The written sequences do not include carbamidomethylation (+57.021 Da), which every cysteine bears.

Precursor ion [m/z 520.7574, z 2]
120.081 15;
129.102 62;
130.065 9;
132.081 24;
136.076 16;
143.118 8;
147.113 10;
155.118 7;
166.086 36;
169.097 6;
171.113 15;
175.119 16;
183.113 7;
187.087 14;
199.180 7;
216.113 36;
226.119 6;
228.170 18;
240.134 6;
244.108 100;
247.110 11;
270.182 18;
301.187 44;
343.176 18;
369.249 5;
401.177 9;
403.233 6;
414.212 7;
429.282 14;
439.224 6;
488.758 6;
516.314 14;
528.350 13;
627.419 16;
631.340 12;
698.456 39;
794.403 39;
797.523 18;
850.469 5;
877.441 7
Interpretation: VM[Oxidation]YDILDR, 99%
Precursor mass error: -0.6 ppm; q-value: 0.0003; Precursor neutral mass: 1039.500 Da
Fragment assignments: {"136.076": "Y immonium", "175.119": "y1", "183.113": "b2-CH4SO", "247.110": "b2", "403.233": "y3", "488.758": "prec-CH4SO++", "516.314": "y4", "631.340": "y5", "794.403": "y6", "877.441": "y7-CH4SO"}

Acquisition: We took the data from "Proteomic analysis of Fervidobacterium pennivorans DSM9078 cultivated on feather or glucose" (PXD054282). The biological material was derived from Fervidobacterium pennivorans DSM 9078. The proteins underwent trypsin digestion. The experiment used Orbitrap Exploris 480 as its mass spectrometer.